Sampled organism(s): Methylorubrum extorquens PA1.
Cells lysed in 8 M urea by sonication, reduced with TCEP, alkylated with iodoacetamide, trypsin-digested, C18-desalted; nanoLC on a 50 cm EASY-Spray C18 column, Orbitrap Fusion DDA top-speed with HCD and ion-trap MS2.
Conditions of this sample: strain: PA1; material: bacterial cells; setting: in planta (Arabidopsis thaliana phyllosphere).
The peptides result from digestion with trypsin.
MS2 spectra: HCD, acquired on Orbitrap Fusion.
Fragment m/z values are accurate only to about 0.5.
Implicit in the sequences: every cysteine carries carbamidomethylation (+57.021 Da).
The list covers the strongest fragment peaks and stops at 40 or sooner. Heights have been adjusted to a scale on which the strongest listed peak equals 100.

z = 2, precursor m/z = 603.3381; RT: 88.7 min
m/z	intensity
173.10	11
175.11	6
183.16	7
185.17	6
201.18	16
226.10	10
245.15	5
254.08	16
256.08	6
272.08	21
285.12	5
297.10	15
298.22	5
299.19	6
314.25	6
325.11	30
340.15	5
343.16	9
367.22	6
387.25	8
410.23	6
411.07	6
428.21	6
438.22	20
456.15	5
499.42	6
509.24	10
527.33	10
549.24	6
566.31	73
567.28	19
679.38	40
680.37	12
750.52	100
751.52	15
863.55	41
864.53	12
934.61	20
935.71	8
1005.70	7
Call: EAAALALPFFR
How sure: 99%
Modified residues: none; Elemental formula: C58H88N14O14; Calculated monoisotopic mass: 1204.6604 Da; Bonds covered: 7 of 10; Precursor neutral mass: 1204.662 Da; Residues whose order the peaks leave open: E1-A2, P8-F10
Fragment matches: y1 at 175.11 | y4 at 566.31 | y5 at 679.38 | y5++ at 340.15 | y6 at 750.52 | y7 at 863.55 | y8 at 934.61 | y9 at 1005.70 | b2 at 201.18 | b3 at 272.08 | b4 at 343.16 | b5 at 456.15 | b6 at 527.33 | y4-NH3 at 549.24 | b2-H2O at 183.16 | b3-H2O at 254.08 | b4-H2O at 325.11 | b5-H2O at 438.22 | b6-H2O at 509.24 | a2 at 173.10 | a5 at 428.21 | y4 isotope at 567.28 | y5 isotope at 680.37 | y6 isotope at 751.52 | y7 isotope at 864.53 | y8 isotope at 935.71